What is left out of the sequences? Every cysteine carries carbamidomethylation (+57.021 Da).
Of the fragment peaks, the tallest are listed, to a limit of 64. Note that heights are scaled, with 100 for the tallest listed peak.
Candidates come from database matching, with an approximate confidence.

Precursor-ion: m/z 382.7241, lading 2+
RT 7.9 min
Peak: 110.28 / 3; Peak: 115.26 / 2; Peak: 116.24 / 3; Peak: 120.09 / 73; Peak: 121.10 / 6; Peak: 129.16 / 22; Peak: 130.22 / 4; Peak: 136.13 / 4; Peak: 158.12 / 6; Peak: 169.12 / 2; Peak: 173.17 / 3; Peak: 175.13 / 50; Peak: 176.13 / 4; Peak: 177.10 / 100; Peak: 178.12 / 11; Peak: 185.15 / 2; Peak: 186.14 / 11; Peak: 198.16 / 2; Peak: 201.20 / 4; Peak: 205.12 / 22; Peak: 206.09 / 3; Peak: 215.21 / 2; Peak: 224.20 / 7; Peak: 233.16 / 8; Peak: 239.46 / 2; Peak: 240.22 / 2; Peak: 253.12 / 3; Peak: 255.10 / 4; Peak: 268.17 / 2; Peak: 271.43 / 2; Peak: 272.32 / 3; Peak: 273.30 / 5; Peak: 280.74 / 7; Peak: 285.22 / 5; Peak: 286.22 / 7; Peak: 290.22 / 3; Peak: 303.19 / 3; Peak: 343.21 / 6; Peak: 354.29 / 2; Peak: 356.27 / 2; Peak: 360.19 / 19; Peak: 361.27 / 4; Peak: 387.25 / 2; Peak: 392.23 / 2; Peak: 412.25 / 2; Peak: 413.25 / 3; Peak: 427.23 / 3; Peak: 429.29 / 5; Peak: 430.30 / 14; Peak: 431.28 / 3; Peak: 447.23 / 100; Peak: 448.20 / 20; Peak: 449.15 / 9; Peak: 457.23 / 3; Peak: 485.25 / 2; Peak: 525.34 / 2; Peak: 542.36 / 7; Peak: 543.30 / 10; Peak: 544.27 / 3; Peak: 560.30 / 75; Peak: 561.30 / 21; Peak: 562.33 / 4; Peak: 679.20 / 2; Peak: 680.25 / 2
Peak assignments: 175.13 y1, 303.19 y2, 360.19 y3, 447.23 y4, 560.30 y5, 205.12 b2, 158.12 y1-NH3, 285.22 y2-H2O, 286.22 y2-NH3, 343.21 y3-NH3, 429.29 y4-H2O, 430.30 y4-NH3, 542.36 y5-H2O, 543.30 y5-NH3, 387.25 b4-H2O, 177.10 a2, 290.22 a3, 120.09 Imm-F, 361.27 y3 M+1, 431.28 y4-NH3 M+1, 448.20 y4 M+1, 544.27 y5-NH3 M+1, 561.30 y5 M+1
Shortlist: {"GFLSGKR": 0.99}
Modifications: none; Share of listed intensity explained: 77%; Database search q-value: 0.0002; Observed mass: 763.434 Da

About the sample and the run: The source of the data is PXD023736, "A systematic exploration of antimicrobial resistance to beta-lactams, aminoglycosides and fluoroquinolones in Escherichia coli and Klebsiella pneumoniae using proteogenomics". The specimen is from Escherichia coli. Sample details: material: cell pellet; medium: Mueller-Hinton II broth; time: overnight culture. Enzymatic digestion was performed using trypsin. Fragment spectra were generated by HCD and measured on Orbitrap Fusion Lumos. Fragment m/z values are accurate only to about 0.5.